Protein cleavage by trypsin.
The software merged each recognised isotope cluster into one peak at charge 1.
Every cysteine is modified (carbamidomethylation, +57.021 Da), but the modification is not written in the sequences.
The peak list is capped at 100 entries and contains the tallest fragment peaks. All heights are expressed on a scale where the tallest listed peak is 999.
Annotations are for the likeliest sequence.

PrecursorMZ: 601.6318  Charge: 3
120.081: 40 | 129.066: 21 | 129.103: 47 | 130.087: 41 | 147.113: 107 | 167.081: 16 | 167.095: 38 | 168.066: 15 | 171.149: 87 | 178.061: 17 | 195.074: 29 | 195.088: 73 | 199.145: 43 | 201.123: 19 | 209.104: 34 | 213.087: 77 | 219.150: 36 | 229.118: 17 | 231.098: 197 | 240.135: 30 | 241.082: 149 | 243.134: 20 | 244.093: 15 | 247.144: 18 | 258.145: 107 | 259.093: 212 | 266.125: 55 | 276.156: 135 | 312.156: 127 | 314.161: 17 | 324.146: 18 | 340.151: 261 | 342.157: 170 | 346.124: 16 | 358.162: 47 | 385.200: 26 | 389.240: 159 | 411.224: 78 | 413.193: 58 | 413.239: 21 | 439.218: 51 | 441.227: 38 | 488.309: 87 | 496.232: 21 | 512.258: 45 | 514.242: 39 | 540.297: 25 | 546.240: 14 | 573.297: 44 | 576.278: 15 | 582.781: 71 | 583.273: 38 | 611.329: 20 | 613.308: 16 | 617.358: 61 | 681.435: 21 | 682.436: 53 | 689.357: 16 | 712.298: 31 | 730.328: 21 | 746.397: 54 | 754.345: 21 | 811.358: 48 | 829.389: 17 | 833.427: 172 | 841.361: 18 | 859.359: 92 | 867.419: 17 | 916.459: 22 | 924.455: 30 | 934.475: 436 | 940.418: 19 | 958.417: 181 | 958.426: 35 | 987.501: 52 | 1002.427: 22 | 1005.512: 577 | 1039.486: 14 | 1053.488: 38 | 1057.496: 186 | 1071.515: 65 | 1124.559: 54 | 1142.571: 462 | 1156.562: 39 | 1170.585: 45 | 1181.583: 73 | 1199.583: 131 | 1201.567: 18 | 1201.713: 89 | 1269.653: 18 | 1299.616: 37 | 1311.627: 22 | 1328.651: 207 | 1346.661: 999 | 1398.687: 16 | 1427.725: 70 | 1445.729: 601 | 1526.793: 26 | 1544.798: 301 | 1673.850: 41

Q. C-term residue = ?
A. The residue is lysine (K).

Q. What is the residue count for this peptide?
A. 16 residues.

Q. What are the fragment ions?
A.
147.113  y1 +K
276.156  y2 +E
389.240  y3 +L
488.309  y4 +V
746.397  y6 +EE
833.427  y7 +S
934.475  y8 +T
1005.512  y9 +A
1142.571  y10 +H
1199.583  y11 +G
1346.661  y12 +F
1445.729  y13 +V
1544.798  y14 +V
1673.850  y15 +E
259.093  b2 +EE
358.162  b3 +V
1057.496  b10
129.103  y1-H2O
130.087  y1-NH3
258.145  y2-H2O
916.459  y8-H2O
987.501  y9-H2O
1124.559  y10-H2O
1181.583  y11-H2O
1328.651  y12-H2O
1427.725  y13-H2O
1526.793  y14-H2O
241.082  b2-H2O
340.151  b3-H2O
439.218  b4-H2O
1039.486  b10-H2O
231.098  a2
167.095  internal-GH-CO
171.149  internal-VV-CO
195.088  internal-GH
199.145  internal-VV
201.123  internal-EV-CO
209.104  internal-HA
219.150  internal-VF-CO
229.118  internal-EV
243.134  internal-LE
247.144  internal-VF
266.125  internal-GHA
342.157  internal-FGH
346.124  internal-SEE
413.193  internal-FGHA
441.227  internal-VFGH
120.081  imm. F

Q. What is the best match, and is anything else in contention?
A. EEVVFGHATSEEVLEK
P(correct): 0.99

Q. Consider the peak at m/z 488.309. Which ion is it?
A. The peak at m/z 488.309 is the ion y4, which here means the last 4 residues (VLEK), charge 1+.

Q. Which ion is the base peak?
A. That peak, m/z 1346.661, is y12: the last 12 residues (FGHATSEEVLEK), charge 1+.

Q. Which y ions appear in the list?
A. y1, y2, y3, y4, y6, y7, y8, y9, y10, y11, y12, y13, y14 and y15.